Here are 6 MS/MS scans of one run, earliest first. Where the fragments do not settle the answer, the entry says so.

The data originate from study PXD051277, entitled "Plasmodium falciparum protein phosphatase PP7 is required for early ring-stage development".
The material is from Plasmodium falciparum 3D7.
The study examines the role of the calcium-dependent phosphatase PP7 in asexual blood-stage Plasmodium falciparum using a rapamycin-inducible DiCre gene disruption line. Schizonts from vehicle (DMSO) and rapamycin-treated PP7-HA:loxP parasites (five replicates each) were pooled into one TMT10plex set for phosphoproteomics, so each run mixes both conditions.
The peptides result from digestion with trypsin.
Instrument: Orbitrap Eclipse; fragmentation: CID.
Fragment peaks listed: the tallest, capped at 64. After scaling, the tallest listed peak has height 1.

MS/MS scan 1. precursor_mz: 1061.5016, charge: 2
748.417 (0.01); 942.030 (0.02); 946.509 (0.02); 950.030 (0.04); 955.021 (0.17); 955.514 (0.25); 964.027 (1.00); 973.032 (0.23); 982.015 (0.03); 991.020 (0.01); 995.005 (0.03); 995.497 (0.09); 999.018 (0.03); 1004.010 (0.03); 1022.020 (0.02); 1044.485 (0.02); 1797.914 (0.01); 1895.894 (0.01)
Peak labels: 748.417 = y5
Top candidate: [TMT6plex]-RRQS[Phospho]NAS[Phospho]ANGNNSK[TMT6plex]
How sure: possible, 50%
Could also be: -

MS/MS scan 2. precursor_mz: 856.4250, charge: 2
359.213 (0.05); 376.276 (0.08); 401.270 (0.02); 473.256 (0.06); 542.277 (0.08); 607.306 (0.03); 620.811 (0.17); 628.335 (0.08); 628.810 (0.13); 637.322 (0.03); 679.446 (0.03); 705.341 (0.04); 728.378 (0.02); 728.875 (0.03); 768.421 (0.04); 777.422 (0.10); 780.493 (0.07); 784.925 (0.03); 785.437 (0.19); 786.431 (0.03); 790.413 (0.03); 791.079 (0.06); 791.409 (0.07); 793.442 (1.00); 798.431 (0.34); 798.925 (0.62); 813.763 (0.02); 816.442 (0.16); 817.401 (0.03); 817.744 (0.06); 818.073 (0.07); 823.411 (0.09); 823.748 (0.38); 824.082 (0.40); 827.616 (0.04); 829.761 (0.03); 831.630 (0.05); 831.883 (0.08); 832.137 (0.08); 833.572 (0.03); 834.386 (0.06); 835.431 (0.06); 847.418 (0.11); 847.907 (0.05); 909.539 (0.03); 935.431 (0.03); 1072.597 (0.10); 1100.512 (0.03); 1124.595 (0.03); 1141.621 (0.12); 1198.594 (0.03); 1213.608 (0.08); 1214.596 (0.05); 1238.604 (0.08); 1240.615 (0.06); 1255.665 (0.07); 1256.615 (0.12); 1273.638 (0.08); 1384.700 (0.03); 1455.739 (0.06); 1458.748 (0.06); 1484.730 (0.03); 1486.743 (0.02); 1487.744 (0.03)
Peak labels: 376.276 = y1 +K[TMT6plex], 679.446 = y3 +FR, 780.493 = y4 +T, 909.539 = y5 +E, 1072.597 = y6 +Y, 359.213 = b1 +[TMT6plex]-E, 473.256 = b2 +N, 1141.621 = y7-H3PO4, 1255.665 = y8-H3PO4, 628.335 = y8-H3PO4 2+, 542.277 = b3-H3PO4, 705.341 = b4-H3PO4, 834.386 = b5-H3PO4, 935.431 = b6-H3PO4, 1238.604 = b8-H3PO4, 847.418 = parent-H2O 2+, 847.907 = parent-NH3 2+
Top candidate: [TMT6plex]-ENS[Phospho]YETFRK[TMT6plex]
How sure: confident, 99%
Could also be: -

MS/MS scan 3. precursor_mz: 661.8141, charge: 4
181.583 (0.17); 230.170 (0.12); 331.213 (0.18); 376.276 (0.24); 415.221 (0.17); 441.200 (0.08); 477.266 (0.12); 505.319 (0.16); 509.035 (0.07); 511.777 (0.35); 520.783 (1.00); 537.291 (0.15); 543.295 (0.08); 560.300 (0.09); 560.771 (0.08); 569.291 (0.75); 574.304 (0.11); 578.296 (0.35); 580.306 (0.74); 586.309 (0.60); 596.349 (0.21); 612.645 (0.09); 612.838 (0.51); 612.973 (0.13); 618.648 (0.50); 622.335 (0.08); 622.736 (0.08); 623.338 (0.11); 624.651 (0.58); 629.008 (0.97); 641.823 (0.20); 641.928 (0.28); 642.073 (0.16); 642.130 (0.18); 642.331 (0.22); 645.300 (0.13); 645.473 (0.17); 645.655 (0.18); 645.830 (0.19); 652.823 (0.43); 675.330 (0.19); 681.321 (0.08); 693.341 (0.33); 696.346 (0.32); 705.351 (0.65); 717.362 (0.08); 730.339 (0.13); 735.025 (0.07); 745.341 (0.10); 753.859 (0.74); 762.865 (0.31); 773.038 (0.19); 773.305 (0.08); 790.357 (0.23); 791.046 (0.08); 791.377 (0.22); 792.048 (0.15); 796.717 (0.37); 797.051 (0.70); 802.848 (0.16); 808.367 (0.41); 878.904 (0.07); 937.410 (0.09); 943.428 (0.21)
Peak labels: 376.276 = y1 +K[TMT6plex], 505.319 = y2 +E, 331.213 = y3 2+ +R, 477.266 = y5 2+ +YE, 560.771 = y6 2+ +S[Phospho], 693.341 = b4, 808.367 = b5 +D, 937.410 = b6 +E, 705.351 = b8 2+ +K[TMT6plex]D, 762.865 = b9 2+ +D, 511.777 = y6-H3PO4 2+, 569.291 = y7-H3PO4 2+, 560.300 = b3-H2O, 675.330 = b4-H2O, 790.357 = b5-H2O, 696.346 = b8-H2O 2+, 753.859 = b9-H2O 2+, 878.904 = b11-H3PO4 2+, 943.428 = b12-H3PO4 2+, 717.362 = DDEK[TMT6plex] internal, 230.170 = whole tag
Top candidate: [TMT6plex]-NFSDDEK[TMT6plex]DDS[Phospho]YEREK[TMT6plex]
How sure: probable, 85%
Could also be: [TMT6plex]-NFS[Phospho]DDEK[TMT6plex]DDSYEREK[TMT6plex] [unlikely, 10%]

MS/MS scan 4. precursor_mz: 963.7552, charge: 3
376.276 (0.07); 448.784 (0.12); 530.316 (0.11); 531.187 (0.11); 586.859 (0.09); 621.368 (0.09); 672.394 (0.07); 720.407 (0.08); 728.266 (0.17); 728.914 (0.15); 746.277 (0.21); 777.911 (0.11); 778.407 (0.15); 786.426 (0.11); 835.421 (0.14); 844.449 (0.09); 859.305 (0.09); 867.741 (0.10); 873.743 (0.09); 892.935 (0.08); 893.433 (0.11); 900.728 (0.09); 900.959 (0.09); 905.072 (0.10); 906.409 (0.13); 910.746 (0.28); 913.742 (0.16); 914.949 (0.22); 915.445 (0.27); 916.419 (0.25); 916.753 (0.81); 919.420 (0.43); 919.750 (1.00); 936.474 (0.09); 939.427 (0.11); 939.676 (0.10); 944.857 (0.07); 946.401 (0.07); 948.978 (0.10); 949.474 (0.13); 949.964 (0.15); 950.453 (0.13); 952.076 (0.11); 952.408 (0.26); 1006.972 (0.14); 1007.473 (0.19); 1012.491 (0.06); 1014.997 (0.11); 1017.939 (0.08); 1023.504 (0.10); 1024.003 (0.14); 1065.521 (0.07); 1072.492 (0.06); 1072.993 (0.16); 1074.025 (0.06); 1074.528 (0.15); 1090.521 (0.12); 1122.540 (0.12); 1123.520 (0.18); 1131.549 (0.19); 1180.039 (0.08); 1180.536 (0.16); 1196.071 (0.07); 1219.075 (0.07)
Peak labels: 376.276 = y1 +K[TMT6plex], 448.784 = y5 2+, 530.316 = y6 2+ +Y, 586.859 = y7 2+ +L, 835.421 = y11 2+, 892.935 = y12 2+ +D, 1006.972 = y14 2+ +NN, 1072.492 = y15 2+ +M, 1180.039 = y17 2+ +NT, 531.187 = b4, 746.277 = b6 +NT, 621.368 = y8-H3PO4 2+, 728.914 = y10-H3PO4 2+, 786.426 = y11-H3PO4 2+, 900.959 = y13-H3PO4 2+, 1023.504 = y15-H3PO4 2+, 1074.025 = y16-H3PO4 2+, 728.266 = b6-H2O, 859.305 = b7-H2O, 893.433 = y12 2+ iso1, 1007.473 = y14 2+ iso1, 1024.003 = y15-H3PO4 2+ iso1, 1072.993 = y15 2+ iso1, 1074.528 = y16-H3PO4 2+ iso1, 1180.536 = y17 2+ iso1
Top candidate: [Acetyl]-MNNENTMNNDDNTS[Phospho]LYHNLRK[TMT6plex]
How sure: probable, 95%
Could also be: -

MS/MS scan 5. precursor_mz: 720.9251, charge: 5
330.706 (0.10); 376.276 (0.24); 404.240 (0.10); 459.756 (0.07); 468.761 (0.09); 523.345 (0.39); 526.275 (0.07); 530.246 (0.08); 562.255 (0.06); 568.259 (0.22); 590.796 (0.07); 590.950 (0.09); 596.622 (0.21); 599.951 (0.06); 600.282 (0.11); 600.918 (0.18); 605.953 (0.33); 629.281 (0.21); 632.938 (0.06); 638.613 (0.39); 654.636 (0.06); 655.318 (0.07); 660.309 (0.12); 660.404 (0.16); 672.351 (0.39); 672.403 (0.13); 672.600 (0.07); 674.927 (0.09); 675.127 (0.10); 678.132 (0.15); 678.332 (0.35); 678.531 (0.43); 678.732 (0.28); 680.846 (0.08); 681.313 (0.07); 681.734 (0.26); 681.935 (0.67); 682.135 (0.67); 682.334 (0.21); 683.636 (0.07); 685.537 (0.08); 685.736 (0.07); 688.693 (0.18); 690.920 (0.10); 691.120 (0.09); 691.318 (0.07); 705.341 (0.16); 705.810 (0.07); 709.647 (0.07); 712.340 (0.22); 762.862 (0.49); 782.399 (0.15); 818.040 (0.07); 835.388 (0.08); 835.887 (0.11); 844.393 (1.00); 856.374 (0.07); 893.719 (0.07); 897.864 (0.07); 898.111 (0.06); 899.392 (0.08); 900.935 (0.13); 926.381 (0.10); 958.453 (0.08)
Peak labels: 376.276 = y1 +K[TMT6plex], 523.345 = y2 +F, 660.404 = y3 +H, 330.706 = y3 2+, 404.240 = y4 2+ +F, 468.761 = y5 2+ +E, 526.275 = y6 2+ +D, 590.796 = y7 2+ +E, 655.318 = y8 2+ +E, 712.340 = y9 2+ +N, 762.862 = y10 2+ +T, 844.393 = y11 2+ +Y, 900.935 = y12 2+ +I, 782.399 = b5, 600.918 = b13 3+, 638.613 = b14 3+ +I, 459.756 = y5-H2O 2+, 835.388 = y11-H2O 2+, 835.887 = y11-NH3 2+
Top candidate: [TMT6plex]-HTNAEGRSRS[Phospho]S[Phospho]NNIYTNEEDEFHFK[TMT6plex]
How sure: unlikely, 25%
Could also be: [TMT6plex]-HTNAEGRS[Phospho]RSS[Phospho]NNIYTNEEDEFHFK[TMT6plex] [unlikely, 20%]; [TMT6plex]-HTNAEGRS[Phospho]RS[Phospho]SNNIYTNEEDEFHFK[TMT6plex] [unlikely, 20%]; [TMT6plex]-HTNAEGRSRS[Phospho]SNNIYT[Phospho]NEEDEFHFK[TMT6plex] [unlikely, 5%]

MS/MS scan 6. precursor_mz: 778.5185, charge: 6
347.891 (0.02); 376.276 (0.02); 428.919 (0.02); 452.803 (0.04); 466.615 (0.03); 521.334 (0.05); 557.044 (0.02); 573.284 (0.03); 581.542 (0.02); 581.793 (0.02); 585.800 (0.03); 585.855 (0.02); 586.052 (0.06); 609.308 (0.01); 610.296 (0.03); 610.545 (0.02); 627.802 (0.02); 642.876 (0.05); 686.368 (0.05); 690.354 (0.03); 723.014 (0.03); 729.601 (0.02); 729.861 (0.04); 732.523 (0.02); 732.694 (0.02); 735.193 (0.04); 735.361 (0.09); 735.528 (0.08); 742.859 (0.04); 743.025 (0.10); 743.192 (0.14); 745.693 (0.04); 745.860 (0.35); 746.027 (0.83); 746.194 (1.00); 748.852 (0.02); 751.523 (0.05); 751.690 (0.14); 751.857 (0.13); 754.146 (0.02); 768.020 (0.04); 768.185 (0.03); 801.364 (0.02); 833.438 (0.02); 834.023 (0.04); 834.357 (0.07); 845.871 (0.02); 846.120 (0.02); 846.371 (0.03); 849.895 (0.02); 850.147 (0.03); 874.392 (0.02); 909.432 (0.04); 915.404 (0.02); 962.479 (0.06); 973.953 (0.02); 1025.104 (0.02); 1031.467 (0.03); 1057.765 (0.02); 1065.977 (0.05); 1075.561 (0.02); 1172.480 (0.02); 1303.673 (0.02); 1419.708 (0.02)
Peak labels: 376.276 = y1 +K[TMT6plex], 452.803 = y4 2+ +GNK[TMT6plex], 521.334 = y5 2+ +H, 347.891 = y5 3+, 585.855 = y6 2+ +E, 642.876 = y7 2+ +N, 428.919 = y7 3+, 466.615 = y8 3+ +I, 609.308 = y11 3+ +M[Oxidation]NS[Phospho], 723.014 = y14 3+ +PED, 573.284 = b3 +[TMT6plex]-NND, 686.368 = b4 +I, 833.438 = b5 +F, 962.479 = b6 +E, 1075.561 = b7 +I, 1303.673 = b9 +LD, 909.432 = b13 2+, 973.953 = b14 2+ +E, 1031.467 = b15 2+ +D, 1172.480 = b17 2+ +S[Phospho]D, 834.023 = b18 3+ +R, 1065.977 = b16-H3PO4 2+, 834.357 = b18 3+ iso1
Top candidate: [TMT6plex]-NNDIFEILDDHFDEDS[Phospho]DRPEDM[Oxidation]NS[Phospho]INEHGNK[TMT6plex]K[TMT6plex]
How sure: confident, 99%
Could also be: -